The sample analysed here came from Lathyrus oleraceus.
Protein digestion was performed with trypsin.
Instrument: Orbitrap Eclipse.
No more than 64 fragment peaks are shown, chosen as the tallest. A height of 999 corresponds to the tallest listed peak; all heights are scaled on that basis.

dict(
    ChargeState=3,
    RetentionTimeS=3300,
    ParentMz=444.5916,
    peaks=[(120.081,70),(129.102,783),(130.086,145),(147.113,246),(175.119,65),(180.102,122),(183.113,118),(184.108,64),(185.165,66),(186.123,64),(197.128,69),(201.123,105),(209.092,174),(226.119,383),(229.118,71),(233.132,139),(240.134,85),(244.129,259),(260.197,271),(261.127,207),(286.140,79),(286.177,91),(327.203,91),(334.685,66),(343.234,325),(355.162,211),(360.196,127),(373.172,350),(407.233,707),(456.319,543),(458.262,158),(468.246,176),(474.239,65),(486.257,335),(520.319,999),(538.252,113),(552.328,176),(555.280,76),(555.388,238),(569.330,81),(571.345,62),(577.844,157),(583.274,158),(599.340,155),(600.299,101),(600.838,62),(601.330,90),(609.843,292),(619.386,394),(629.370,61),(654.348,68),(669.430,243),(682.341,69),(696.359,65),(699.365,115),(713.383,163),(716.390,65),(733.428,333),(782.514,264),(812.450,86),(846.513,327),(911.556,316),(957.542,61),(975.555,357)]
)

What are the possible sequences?
  IDKELNVIM[Oxidation]IK: 99%

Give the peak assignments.
129.10 is y1-H2O | 130.09 is y1-NH3 | 147.11 is y1 | 201.12 is a2 | 229.12 is b2 | 233.13 is internal IM[Oxidation]-CO | 244.13 is internal DK | 260.20 is y2 | 261.13 is internal IM[Oxidation] | 327.20 is internal LNV | 343.23 is y3-CH4SO | 355.16 is internal DKE-H2O | 360.20 is internal VIM[Oxidation] | 373.17 is internal DKE | 407.23 is y3 | 456.32 is y4-CH4SO | 458.26 is a4 | 468.25 is b4-H2O | 474.24 is internal NVIM[Oxidation] | 486.26 is b4 | 520.32 is y4 | 552.33 is y9 2+ | 555.39 is y5-CH4SO | 571.35 is a5 | 577.84 is y10-CH4SO 2+ | 599.34 is b5 | 600.84 is y10-H2O 2+ | 601.33 is y10-NH3 2+ | 609.84 is y10 2+ | 619.39 is y5 | 669.43 is y6-CH4SO | 696.36 is b6-NH3 | 713.38 is b6 | 733.43 is y6 | 782.51 is y7-CH4SO | 812.45 is b7 | 846.51 is y7 | 911.56 is y8-CH4SO | 957.54 is y8-H2O | 975.56 is y8

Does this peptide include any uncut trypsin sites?
Missed cleavage count: 1; located after K3.